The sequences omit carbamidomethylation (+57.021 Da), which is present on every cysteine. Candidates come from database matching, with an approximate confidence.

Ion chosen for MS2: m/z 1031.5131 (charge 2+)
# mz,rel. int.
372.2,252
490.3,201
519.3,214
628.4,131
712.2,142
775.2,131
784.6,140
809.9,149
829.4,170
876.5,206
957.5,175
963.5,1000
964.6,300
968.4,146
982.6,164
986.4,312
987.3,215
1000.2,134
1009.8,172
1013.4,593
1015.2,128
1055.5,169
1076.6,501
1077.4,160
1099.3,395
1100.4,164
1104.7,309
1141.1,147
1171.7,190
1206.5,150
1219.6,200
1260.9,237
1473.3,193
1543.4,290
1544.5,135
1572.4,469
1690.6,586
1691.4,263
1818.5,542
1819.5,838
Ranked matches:
1) VTDEDIEALLSDEIFQPK (0.90)
Molecular formula: C91H144N20O34
Precursor error: -1.8 ppm
Bond coverage: 7 of 17
Precursor neutral mass: 2061.012 Da
Order not fixed by the main ion series: V1-E4, D5-E7, A8-L9, D12-I14, Q16-K18
Marked peaks: y3 = 372.2, y4 = 519.3, y14(2+) = 809.9, y7 = 876.5, y8 = 963.5, y8 isotope = 964.6, b9-H2O = 968.4, b9 = 986.4, b9 isotope = 987.3, y9 = 1076.6, y9 isotope = 1077.4, b10 = 1099.3, b10 isotope = 1100.4, y10-H2O = 1171.7, y11 = 1260.9, b15 = 1690.6

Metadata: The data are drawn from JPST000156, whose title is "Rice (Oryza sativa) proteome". Material from Oryza sativa was analysed. Sample conditions: material: undifferentiated cultured cells; extract: tryptic digest. The digestion used trypsin. Source instrument: LTQ Orbitrap. Fragment masses are of low resolution, good to about 0.5 m/z.